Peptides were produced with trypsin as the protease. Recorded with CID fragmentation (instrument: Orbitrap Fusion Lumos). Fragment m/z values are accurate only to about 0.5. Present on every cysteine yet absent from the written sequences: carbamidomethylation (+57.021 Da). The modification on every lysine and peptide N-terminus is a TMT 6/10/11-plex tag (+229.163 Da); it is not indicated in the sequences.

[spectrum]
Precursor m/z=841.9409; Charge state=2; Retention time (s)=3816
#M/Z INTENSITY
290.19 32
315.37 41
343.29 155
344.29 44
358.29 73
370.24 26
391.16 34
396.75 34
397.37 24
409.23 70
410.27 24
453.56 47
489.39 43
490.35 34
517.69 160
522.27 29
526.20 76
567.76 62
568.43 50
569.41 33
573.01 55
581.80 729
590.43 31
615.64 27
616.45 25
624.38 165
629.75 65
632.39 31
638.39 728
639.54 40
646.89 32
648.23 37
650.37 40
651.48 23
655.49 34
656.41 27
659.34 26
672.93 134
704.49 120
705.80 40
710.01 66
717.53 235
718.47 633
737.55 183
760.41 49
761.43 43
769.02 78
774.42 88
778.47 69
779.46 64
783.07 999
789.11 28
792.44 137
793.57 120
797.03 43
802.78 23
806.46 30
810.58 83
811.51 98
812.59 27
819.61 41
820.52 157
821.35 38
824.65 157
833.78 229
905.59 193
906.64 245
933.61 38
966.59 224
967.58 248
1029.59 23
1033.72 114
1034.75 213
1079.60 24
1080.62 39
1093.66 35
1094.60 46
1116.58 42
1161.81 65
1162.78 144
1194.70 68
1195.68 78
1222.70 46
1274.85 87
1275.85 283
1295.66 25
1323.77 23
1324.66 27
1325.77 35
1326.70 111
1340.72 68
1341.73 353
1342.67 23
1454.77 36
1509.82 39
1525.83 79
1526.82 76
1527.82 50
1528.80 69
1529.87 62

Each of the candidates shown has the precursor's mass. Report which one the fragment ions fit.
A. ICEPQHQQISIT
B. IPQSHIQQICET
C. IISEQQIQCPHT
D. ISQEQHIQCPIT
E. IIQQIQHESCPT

Best fit: B
A count of matched b and y ions gives 5 for A, 17 for B, 2 for C, 3 for D and 2 for E.

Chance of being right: 0.99
Fragment annotation: y3 = 409.23, y4 = 522.27, y5 = 650.37, y6 = 778.47, y11 = 1340.72, b1 = 343.29, b3 = 568.43, b4 = 655.49, b5 = 792.44, b6 = 905.59, b7 = 1033.72, b8 = 1161.81, b8^2+ = 581.80, b9 = 1274.85, y3-H2O = 391.16, y5-H2O = 632.39, y6-H2O = 760.41, b4-NH3 = 638.39, b5-H2O = 774.42, a1 = 315.37, p-NH3^2+ = 833.78, y3 isotope = 410.27, b4-NH3 isotope = 639.54